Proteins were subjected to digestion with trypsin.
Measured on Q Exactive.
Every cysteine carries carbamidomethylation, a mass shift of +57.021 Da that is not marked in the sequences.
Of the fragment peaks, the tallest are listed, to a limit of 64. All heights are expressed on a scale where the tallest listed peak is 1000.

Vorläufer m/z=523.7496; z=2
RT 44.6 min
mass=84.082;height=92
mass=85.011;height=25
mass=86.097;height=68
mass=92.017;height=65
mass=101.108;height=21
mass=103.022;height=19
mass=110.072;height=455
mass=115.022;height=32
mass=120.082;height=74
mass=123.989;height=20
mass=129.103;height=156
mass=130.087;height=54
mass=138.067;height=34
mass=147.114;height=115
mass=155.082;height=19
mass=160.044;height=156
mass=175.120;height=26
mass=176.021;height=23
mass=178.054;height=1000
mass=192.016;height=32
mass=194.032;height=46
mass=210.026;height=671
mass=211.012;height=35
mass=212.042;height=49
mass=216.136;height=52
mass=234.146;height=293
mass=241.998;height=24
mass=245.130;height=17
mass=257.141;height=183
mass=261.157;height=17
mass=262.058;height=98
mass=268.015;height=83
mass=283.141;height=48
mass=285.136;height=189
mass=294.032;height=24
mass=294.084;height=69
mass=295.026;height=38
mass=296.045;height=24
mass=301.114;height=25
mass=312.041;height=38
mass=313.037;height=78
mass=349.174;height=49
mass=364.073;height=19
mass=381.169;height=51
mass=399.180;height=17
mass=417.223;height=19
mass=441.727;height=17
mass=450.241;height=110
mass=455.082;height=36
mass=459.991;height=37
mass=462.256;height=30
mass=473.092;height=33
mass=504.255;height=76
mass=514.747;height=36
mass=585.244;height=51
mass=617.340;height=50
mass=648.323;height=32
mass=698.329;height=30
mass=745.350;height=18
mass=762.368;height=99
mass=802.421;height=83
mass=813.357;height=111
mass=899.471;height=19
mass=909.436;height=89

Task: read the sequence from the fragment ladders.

The precursor ion (m/z 523.7496, charge 2+) has a neutral mass of 1045.485 Da.

The y series goes from the C-terminus, and its starting value is water plus a proton (19.018):
y1 147.114: +128.096 = K
y2 234.146: +87.032 = S
y3 349.174: +115.028 = D
y4 462.256: +113.082 = L/I
y ion 648.323: +186.067 = a gap consistent with W, or A + D, or E + G
y ion 762.368: +114.045 = N
y ion 909.436: +147.068 = F
Final y -> MH+: 137.06 = H

Beginning at a proton (1.007), read the b ions from the N-terminus:
b2 285.136: +284.129 = a gap consistent with F + H
b3 399.180: +114.044 = N
b ion 585.244: +186.064 = a gap consistent with W, or A + D, or E + G
b ion 698.329: +113.085 = L/I
b ion 813.357: +115.028 = D
Last b -> MH+ - H2O (whole peptide): 215.12 = a gap consistent with K + S

Reading, N- to C-terminus: HFN(186.064 Da)LDSK (unresolved stretches are given as masses). Each L may be isoleucine.

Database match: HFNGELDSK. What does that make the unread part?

- GE: calculated 186.064, observed 186.064
Its calculated mass is 1045.483 Da, and the precursor gives 1045.485.

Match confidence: 0.99
Matched peaks: immonium K-17 84.082; immonium L/I 86.097; immonium K 101.108; immonium H 110.072; immonium F 120.082; y1-18 129.103; y1-17 130.087; y1 147.114; y2-18 216.136; y2 234.146; a2 257.141; b2 285.136; internal NGE 301.114; y3 349.174; b3-18 381.169; b3 399.180; y4 462.256; precursor-18(2+) 514.747; b5 585.244; y6 648.323; b6 698.329; y7 762.368; b7 813.357; y8 909.436